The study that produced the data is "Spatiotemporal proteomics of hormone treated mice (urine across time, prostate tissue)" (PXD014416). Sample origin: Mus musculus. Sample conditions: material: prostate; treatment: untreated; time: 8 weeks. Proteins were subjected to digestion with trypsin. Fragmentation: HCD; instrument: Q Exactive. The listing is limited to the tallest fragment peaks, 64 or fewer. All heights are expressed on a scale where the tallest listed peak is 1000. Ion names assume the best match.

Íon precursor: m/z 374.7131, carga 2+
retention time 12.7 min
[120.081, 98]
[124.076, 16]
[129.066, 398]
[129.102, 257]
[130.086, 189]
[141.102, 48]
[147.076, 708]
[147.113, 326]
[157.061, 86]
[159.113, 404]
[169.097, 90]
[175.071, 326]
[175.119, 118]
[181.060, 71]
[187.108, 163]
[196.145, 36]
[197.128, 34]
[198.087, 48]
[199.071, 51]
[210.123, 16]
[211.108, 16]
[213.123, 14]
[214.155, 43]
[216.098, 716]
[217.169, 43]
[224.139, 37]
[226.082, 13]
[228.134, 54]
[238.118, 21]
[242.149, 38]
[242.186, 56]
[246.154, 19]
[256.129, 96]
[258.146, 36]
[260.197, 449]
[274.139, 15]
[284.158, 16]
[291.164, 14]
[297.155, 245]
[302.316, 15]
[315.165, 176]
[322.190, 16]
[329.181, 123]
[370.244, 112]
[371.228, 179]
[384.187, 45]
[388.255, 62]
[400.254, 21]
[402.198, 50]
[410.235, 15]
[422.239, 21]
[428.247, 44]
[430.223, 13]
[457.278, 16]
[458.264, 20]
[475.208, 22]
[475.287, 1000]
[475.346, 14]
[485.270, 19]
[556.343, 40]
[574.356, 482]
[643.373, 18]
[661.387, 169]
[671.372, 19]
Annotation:
* 147.113 = y1+ +K
* 260.197 = y2+ +I
* 388.255 = y3+ +Q
* 475.287 = y4+ +S
* 574.356 = y5+ +V
* 661.387 = y6+ +S
* 175.071 = b2+ +SS
* 274.139 = b3+ +V
* 129.102 = y1-H2O+
* 130.086 = y1-NH3+
* 242.186 = y2-H2O+
* 370.244 = y3-H2O+
* 371.228 = y3-NH3+
* 457.278 = y4-H2O+
* 458.264 = y4-NH3+
* 556.343 = y5-H2O+
* 643.373 = y6-H2O+
* 322.190 = y6-H2O++
* 157.061 = b2-H2O+
* 256.129 = b3-H2O+
* 147.076 = a2+
* 159.113 = int. SV-CO
* 169.097 = int. SV-H2O
* 187.108 = int. SV
* 198.087 = int. SQ-H2O
* 214.155 = int. QI-CO
* 216.098 = int. SQ
* 242.149 = int. QI
* 297.155 = int. VSQ-H2O
* 315.165 = int. VSQ
* 329.181 = int. SQI
* 402.198 = int. SVSQ
* 428.247 = int. VSQI
Call: SSVSQIK (prob. 99%)
Modified residues: none | Calculated monoisotopic mass: 747.4127 Da | Precursor error: -1.4 ppm | Matched intensity: 83% | Bonds covered: 6 of 6 | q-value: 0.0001 | Precursor neutral mass: 747.412 Da | Order taken from the database: none